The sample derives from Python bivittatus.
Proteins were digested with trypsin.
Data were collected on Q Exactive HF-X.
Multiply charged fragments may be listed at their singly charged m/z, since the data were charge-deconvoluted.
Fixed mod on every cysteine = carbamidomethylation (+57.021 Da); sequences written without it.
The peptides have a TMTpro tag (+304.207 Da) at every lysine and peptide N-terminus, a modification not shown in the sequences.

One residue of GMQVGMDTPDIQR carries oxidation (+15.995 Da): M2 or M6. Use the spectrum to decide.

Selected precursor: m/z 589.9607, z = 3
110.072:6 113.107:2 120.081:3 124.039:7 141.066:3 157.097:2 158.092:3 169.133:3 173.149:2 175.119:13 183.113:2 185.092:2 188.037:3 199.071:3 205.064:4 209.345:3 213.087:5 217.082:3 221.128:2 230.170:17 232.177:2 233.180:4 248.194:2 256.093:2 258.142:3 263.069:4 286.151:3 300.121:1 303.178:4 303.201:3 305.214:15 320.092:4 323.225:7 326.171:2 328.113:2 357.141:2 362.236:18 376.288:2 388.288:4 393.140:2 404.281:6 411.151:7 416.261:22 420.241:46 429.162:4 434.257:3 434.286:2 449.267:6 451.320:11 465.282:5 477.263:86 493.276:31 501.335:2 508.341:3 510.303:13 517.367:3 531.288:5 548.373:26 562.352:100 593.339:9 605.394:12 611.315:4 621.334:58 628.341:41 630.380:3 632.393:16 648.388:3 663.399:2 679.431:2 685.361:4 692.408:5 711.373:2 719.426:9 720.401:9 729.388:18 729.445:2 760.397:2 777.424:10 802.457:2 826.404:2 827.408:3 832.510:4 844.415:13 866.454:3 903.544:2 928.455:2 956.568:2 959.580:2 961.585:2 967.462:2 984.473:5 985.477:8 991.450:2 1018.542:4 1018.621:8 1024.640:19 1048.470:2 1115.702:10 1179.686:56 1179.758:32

Assigned site M6: GMQVGM(+15.99)DTPDIQR. What is seen for b_2 at 493.276, b_3 at 621.334 and b_5 at 777.424 fits M6 and does not fit M2.

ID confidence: almost certain, 99%
Interpreted peaks: 175.119 y_1 | 303.178 y_2 | 416.261 y_3 | 531.288 y_4 | 628.341 y_5 | 729.388 y_6 | 844.415 y_7 | 991.450 y_8 | 1048.470 y_9 | 362.236 b_1 | 493.276 b_2 | 621.334 b_3 | 720.401 b_4 | 777.424 b_5 | 158.092 y_1-17 | 286.151 y_2-17 | 611.315 y_5-17 | 711.373 y_6-18 | 826.404 y_7-18 | 984.473 y_9-64 | 760.397 b_5-17 | 465.282 a_2 | 593.339 a_3 | 692.408 a_4 | 320.092 GM(+15.99)D internal | 326.171 PDI internal | 429.162 DTPD internal | 305.214 whole tag